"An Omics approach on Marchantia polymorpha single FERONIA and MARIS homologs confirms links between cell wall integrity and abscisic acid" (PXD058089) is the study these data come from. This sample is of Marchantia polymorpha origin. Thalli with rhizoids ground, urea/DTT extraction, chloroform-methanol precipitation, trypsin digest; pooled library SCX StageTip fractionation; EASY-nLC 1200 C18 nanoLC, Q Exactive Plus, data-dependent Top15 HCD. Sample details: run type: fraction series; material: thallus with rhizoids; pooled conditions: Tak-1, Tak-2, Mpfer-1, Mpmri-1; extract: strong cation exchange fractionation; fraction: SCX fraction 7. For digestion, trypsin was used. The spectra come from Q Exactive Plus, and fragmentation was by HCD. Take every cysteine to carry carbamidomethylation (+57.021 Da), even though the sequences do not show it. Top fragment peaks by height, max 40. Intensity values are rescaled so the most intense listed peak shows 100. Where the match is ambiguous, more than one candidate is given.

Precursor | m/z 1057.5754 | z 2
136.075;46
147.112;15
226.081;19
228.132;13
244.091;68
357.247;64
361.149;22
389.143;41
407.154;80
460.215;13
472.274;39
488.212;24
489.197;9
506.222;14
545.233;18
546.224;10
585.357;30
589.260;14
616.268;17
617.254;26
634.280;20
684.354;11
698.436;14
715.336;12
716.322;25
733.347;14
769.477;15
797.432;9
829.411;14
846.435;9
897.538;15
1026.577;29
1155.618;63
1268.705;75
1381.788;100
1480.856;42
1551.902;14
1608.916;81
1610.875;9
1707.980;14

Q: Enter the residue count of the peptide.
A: Its length is 19 residues.

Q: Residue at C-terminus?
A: Lysine, K.

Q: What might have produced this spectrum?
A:
1. ENYVGAVLLEEQAILDPIK (confidence 99%)

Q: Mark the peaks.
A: 136.075 imm(Y) | 147.112 y1 | 226.081 b2-H2O | 228.132 int VGA | 244.091 b2 | 357.247 y3 | 389.143 b3-H2O | 407.154 b3 | 472.274 y4 | 488.212 b4-H2O | 489.197 b4-NH3 | 506.222 b4 | 545.233 b5-H2O | 585.357 y5 | 616.268 b6-H2O | 617.254 b6-NH3 | 634.280 b6 | 698.436 y6 | 715.336 b7-H2O | 716.322 b7-NH3 | 733.347 b7 | 769.477 y7 | 829.411 b8-NH3 | 846.435 b8 | 897.538 y8 | 1026.577 y9 | 1155.618 y10 | 1268.705 y11 | 1381.788 y12 | 1480.856 y13 | 1551.902 y14 | 1608.916 y15 | 1707.980 y16

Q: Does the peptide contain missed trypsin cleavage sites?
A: Count: 0.

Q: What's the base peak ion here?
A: Identity of m/z 1381.788: y12 - the last 12 residues (LLEEQAILDPIK), charge 1+.

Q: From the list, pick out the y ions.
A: y1, y3, y4, y5, y6, y7, y8, y9, y10, y11, y12, y13, y14, y15 and y16.

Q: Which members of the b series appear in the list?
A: b2, b3, b4, b6, b7 and b8.